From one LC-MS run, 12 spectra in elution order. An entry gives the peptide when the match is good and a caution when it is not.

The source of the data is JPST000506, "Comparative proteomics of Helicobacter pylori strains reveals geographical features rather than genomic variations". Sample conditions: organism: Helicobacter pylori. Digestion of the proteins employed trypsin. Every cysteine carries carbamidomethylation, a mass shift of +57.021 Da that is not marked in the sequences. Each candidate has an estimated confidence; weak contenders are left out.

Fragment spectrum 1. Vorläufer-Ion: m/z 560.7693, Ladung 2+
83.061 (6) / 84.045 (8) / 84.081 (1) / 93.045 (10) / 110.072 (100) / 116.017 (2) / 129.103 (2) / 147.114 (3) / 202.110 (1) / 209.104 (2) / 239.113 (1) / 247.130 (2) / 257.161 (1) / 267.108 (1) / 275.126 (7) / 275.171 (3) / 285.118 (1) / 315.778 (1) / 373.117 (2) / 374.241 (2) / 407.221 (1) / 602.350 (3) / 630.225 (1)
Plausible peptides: {"ENM[Oxidation]QEVVQK": "fairly confident, 90%"}
Cleavages seen: 4 of 8
Assignments: 84.045 [imm(E-H2O)]; 84.081 [imm(K-NH3)]; 129.103 [y1-H2O]; 147.114 [y1]; 257.161 [y2-H2O]; 275.171 [y2]; 373.117 [b3-H2O]; 374.241 [y3]; 602.350 [y5]; 630.225 [b5-H2O]

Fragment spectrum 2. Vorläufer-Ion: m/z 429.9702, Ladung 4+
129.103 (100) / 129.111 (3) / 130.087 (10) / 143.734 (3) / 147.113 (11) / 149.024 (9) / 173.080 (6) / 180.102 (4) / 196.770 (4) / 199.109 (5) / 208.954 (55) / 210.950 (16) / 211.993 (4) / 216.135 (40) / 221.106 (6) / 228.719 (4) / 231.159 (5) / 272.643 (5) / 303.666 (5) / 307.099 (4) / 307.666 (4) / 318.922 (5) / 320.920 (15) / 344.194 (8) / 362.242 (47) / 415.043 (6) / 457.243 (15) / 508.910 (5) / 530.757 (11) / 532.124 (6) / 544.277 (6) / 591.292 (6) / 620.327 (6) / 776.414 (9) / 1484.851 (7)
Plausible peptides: {"SKQEALM[Oxidation]HADEVSKK": "confident, 99%"}
Cleavages seen: 9 of 14
Assignments: 129.103 [y1-H2O]; 130.087 [y1-NH3]; 147.113 [y1]; 199.109 [b2-NH3]; 216.135 [b2]; 231.159 [y4++]; 272.643 [b5++]; 344.194 [b3]; 362.242 [y3]; 457.243 [y8++]; 530.757 [y9++]; 544.277 [b5]; 776.414 [y7]

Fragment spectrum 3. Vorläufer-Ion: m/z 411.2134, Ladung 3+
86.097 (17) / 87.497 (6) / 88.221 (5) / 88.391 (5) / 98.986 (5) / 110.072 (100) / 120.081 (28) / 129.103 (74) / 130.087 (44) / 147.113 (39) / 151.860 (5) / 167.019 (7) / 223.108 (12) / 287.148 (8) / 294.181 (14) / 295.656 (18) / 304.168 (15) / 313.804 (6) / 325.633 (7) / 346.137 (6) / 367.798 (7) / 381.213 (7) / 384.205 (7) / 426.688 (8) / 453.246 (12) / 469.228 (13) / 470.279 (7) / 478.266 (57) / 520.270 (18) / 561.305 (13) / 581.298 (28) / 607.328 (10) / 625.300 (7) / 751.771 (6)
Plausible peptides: {"KGNIGHM[Oxidation]PSFK": "confident, 99%"}
Cleavages seen: 5 of 10
Assignments: 86.097 [imm(L/I)]; 110.072 [imm(H)]; 120.081 [imm(F)]; 129.103 [y1-H2O]; 130.087 [y1-NH3]; 147.113 [y1]; 294.181 [y2]; 295.656 [b6-NH3++]; 304.168 [b6++]; 381.213 [y3]; 453.246 [b5-NH3]; 478.266 [y4]; 561.305 [y5-CH4SO]; 607.328 [b6]; 625.300 [y5]

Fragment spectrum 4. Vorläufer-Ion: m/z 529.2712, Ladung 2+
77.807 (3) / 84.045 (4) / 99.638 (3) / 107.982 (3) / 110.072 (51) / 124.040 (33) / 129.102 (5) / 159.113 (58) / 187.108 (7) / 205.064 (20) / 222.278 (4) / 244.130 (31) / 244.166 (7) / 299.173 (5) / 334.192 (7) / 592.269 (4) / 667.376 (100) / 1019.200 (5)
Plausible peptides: {"SVGM[Oxidation]PPQTPK": "fairly confident, 90%"}
Cleavages seen: 4 of 9
Source protein: Urease accessory protein UreF (ureF, A0A6F8EFB2)
Assignments: 84.045 [imm(Q-NH3)]; 129.102 [y1-H2O]; 159.113 [a2]; 187.108 [b2]; 205.064 [int(GM[Oxidation])]; 244.130 [b3]; 244.166 [y2]; 334.192 [y6++]; 667.376 [y6]

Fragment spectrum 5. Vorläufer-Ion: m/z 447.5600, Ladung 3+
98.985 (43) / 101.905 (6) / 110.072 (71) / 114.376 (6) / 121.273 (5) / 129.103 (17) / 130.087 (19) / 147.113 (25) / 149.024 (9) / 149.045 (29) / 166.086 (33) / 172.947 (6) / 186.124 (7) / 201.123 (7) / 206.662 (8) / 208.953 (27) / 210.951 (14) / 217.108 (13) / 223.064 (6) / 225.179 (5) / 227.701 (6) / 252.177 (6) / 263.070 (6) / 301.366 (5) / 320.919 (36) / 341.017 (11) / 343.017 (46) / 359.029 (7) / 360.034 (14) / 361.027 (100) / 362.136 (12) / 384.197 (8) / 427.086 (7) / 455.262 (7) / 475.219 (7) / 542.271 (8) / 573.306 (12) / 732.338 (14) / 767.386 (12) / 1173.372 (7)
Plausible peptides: {"VM[Oxidation]DIVPQNGHSK": "fairly confident, 90%"}
Cleavages seen: 5 of 11
Assignments: 110.072 [imm(H)]; 129.103 [y1-H2O]; 130.087 [y1-NH3]; 147.113 [y1]; 362.136 [b3]; 384.197 [y7++]; 475.219 [b4]; 542.271 [y5]; 767.386 [y7]

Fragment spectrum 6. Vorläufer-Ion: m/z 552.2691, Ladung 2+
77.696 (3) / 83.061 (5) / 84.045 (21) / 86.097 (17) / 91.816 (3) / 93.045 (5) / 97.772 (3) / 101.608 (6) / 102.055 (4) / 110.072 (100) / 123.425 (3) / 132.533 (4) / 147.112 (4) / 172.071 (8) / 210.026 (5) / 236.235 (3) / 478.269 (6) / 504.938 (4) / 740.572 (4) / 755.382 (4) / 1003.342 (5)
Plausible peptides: {"GNIGHM[Oxidation]PSFK": "fairly confident, 90%"}
Cleavages seen: 3 of 9
Assignments: 86.097 [imm(L/I)]; 110.072 [imm(H)]; 147.112 [y1]; 172.071 [b2]; 478.269 [y4]; 755.382 [y7-CH4SO]

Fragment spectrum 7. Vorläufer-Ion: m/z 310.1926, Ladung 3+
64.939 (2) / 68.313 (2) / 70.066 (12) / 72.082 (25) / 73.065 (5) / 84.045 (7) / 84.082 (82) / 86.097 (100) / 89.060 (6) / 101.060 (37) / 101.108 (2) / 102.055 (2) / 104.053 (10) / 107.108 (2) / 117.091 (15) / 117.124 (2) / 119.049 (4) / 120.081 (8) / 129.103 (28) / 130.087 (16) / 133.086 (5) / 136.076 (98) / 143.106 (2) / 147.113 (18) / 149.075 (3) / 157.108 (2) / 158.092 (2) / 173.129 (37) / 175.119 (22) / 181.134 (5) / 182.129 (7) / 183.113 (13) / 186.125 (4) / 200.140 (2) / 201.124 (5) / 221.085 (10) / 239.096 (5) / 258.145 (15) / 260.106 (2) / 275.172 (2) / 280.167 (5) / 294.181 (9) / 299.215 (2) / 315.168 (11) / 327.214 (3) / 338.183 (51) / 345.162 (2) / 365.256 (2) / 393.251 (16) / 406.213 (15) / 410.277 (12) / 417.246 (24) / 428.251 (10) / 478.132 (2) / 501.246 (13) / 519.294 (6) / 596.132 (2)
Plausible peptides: {"KAPLLMQK": "confident, 98%"}
Cleavages seen: 5 of 7
Assignments: 70.066 [imm(P)]; 84.045 [imm(Q-NH3)]; 84.082 [imm(K-NH3)]; 86.097 [imm(L/I)]; 101.108 [a1]; 104.053 [imm(M)]; 129.103 [y1-H2O]; 130.087 [y1-NH3]; 147.113 [y1]; 182.129 [b2-H2O]; 183.113 [b2-NH3]; 200.140 [b2]; 258.145 [y2-NH3]; 275.172 [y2]; 280.167 [b3-NH3]; 393.251 [b4-NH3]; 406.213 [y3]; 410.277 [b4]; 519.294 [y4]

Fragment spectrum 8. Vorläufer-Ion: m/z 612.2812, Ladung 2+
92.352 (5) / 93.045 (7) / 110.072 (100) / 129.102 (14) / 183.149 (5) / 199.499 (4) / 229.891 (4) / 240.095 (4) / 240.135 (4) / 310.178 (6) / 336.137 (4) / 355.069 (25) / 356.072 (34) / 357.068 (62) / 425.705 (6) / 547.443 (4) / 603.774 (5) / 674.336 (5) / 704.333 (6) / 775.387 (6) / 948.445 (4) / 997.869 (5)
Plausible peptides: {"QMLM[Oxidation]AEGHYK": "doubtful, 35%", "QM[Oxidation]LMAEGHYK": "doubtful, 25%"}
Localization is not certain.
Assignments, taking the likeliest candidate: 110.072 [imm(H)]; 129.102 [y1-H2O]; 310.178 [y2]; 603.774 [precursor-NH3++]; 704.333 [y6]

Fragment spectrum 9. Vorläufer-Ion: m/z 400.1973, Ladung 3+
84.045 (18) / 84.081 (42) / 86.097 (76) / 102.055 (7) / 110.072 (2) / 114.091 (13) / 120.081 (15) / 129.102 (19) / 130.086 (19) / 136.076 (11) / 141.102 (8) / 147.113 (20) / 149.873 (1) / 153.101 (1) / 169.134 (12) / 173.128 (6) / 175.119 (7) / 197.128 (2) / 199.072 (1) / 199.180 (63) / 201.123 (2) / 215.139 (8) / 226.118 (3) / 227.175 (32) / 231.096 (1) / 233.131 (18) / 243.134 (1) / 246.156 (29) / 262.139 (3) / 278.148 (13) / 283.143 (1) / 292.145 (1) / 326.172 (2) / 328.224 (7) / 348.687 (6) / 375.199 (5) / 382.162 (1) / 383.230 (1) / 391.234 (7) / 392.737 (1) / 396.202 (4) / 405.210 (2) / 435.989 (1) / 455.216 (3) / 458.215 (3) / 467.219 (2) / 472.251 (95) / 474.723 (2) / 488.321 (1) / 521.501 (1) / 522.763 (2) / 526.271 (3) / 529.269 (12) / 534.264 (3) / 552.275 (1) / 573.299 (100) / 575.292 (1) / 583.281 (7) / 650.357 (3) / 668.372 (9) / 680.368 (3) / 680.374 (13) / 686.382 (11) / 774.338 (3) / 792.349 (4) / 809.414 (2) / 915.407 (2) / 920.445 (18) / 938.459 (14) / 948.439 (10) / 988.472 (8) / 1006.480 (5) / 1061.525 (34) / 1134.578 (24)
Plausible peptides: {"M[Oxidation]IEEYRVDK": "confident, 99%"}
Cleavages seen: 6 of 8
Source protein: Acetyl-coenzyme A synthetase (acsA, O25686)
Assignments: 84.045 [imm(E-H2O)]; 84.081 [imm(K-NH3)]; 86.097 [imm(L/I)]; 102.055 [imm(E)]; 129.102 [y1-H2O]; 130.086 [y1-NH3]; 136.076 [imm(Y)]; 147.113 [y1]; 197.128 [b2-CH4SO]; 233.131 [a2]; 262.139 [y2]; 326.172 [b3-CH4SO]; 396.202 [y6-H2O++]; 405.210 [y6++]; 455.216 [b4-CH4SO]; 526.271 [y8++]; 534.264 [int(YRVD)]; 680.374 [y5]; 809.414 [y6]; 920.445 [y7-H2O]; 938.459 [y7]; 988.472 [b8-CH4SO]

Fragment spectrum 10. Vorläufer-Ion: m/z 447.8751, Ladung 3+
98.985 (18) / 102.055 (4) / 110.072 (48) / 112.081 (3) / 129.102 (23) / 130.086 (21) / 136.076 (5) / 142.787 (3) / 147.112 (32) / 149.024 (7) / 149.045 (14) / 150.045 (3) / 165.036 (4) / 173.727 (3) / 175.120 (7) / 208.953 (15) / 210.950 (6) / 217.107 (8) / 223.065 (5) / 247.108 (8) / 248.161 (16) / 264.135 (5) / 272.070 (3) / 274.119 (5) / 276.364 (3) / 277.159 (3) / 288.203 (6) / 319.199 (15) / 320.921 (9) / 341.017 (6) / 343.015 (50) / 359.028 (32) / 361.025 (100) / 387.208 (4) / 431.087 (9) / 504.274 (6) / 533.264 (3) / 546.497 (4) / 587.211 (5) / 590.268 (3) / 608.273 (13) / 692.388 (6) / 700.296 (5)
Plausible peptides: {"QYLNTNECATK": "fairly confident, 90%"}
Cleavages seen: 4 of 10
Assignments: 102.055 [imm(E)]; 129.102 [y1-H2O]; 130.086 [y1-NH3]; 136.076 [imm(Y)]; 147.112 [y1]; 248.161 [y2]; 264.135 [a2]; 274.119 [b2-H2O]; 319.199 [y3]; 387.208 [b3-H2O]; 590.268 [y5-H2O]; 608.273 [y5]

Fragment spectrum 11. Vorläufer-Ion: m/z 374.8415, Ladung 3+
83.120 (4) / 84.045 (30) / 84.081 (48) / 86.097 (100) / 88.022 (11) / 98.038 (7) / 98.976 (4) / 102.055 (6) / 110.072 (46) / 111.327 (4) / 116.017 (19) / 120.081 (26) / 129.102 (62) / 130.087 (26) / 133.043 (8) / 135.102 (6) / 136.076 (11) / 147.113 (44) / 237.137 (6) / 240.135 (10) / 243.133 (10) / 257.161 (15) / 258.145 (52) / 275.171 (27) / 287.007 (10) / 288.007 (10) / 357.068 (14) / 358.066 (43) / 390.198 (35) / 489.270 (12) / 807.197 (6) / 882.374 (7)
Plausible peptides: {"GSLESCVDQK": "confident, 99%"}
Cleavages seen: 5 of 9
Assignments: 84.045 [imm(E-H2O)]; 84.081 [imm(K-NH3)]; 86.097 [imm(L/I)]; 102.055 [imm(E)]; 129.102 [y1-H2O]; 130.087 [y1-NH3]; 133.043 [imm(C(cam))]; 147.113 [y1]; 240.135 [b3-H2O]; 243.133 [int(LE)]; 257.161 [y2-H2O]; 258.145 [b3]; 275.171 [y2]; 390.198 [y3]; 489.270 [y4]

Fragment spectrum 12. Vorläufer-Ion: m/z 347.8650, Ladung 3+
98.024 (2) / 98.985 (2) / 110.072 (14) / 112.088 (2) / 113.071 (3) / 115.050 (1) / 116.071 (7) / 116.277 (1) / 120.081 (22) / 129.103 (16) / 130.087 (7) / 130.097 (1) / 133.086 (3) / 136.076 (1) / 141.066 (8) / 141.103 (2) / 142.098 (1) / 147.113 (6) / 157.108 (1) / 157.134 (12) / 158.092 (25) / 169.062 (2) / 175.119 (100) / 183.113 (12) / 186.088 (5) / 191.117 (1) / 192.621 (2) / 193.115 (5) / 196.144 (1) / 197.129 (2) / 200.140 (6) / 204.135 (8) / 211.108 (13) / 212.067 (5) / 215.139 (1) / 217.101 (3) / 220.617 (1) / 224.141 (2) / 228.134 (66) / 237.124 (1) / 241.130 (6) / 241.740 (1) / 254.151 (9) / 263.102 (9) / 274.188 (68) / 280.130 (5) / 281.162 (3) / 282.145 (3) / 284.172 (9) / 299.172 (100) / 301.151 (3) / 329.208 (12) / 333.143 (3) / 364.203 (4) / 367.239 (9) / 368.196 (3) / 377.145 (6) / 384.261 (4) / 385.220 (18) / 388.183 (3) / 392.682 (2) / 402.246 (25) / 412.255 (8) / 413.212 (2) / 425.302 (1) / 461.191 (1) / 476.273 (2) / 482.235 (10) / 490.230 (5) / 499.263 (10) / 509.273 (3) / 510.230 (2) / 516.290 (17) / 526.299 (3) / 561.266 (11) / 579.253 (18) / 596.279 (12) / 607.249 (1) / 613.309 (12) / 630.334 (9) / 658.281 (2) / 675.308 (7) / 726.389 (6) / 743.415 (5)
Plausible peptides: {"INALNNQVR": "confident, 99%"}
Cleavages seen: 7 of 8
Assignments: 112.088 [imm(R-NH3)]; 157.108 [y1-H2O]; 158.092 [y1-NH3]; 175.119 [y1]; 186.088 [int(NA)]; 193.115 [y3-NH3++]; 200.140 [a2]; 211.108 [b2-NH3]; 228.134 [b2]; 274.188 [y2]; 281.162 [b3-H2O]; 282.145 [b3-NH3]; 299.172 [b3]; 384.261 [a4]; 385.220 [y3-NH3]; 402.246 [y3]; 412.255 [b4]; 413.212 [int(NALN)]; 499.263 [y4-NH3]; 509.273 [b5-NH3]; 516.290 [y4]; 526.299 [b5]; 613.309 [y5-NH3]; 630.334 [y5]; 726.389 [y6-NH3]; 743.415 [y6]